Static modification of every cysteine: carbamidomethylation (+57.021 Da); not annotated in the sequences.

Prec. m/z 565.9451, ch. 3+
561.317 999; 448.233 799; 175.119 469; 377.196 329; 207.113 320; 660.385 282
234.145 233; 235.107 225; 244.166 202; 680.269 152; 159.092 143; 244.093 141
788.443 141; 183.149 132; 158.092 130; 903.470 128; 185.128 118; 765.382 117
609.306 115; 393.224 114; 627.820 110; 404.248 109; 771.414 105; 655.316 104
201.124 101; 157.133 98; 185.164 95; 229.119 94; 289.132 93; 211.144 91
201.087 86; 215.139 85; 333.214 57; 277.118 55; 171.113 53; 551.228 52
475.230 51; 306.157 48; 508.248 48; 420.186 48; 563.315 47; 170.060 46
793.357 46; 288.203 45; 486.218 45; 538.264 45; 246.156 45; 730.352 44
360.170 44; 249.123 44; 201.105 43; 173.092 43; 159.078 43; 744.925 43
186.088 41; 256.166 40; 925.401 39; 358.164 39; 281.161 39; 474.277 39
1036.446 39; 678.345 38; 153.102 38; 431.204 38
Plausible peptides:
- YAAGGMELDQVIAAMR, secure
Modifications: none | Monoisotopic mass: 1694.8120 Da | Mass error: +0.9 ppm | Bonds covered: 12 of 15 | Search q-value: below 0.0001 | Species: Ruegeria pomeroyi | Measured neutral mass: 1694.813 Da | Residues the ladder does not order: Y1-A2, A3-G5
Assignments: 175.12 y1 | 306.16 y2 | 377.20 y3 | 448.23 y4 | 561.32 y5 | 281.16 y5^2 | 660.39 y6 | 788.44 y7 | 903.47 y8 | 235.11 b2 | 420.19 b5 | 551.23 b6 | 680.27 b7 | 793.36 b8 | 1036.45 b10 | 158.09 y1-17 | 289.13 y2-17 | 360.17 y3-17 | 431.20 y4-17 | 771.41 y7-17 | 207.11 a2 | 157.13 internal IA-28 | 185.13 internal IA | 186.09 internal AGG | 201.12 internal LD-28 | 229.12 internal LD | 244.09 internal DQ | 256.17 internal IAA | 486.22 internal ELDQ
Looks chimeric with: AEERPFVTLFDFAR, 3+, precursor 566.63. Ions: 201.09 b2 | 246.16 y2 | 393.22 y3 | 508.25 y4 | 655.32 y5 | 730.35 b6

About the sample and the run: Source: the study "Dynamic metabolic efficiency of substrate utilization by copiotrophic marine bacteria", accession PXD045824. The study covers Alteromonas macleodii and Ruegeria pomeroyi DSS-3. Conditions of this sample: strain: DSS-3; material: cells; medium: acetate. The peptides result from digestion with trypsin. Spectrometer: Orbitrap Fusion.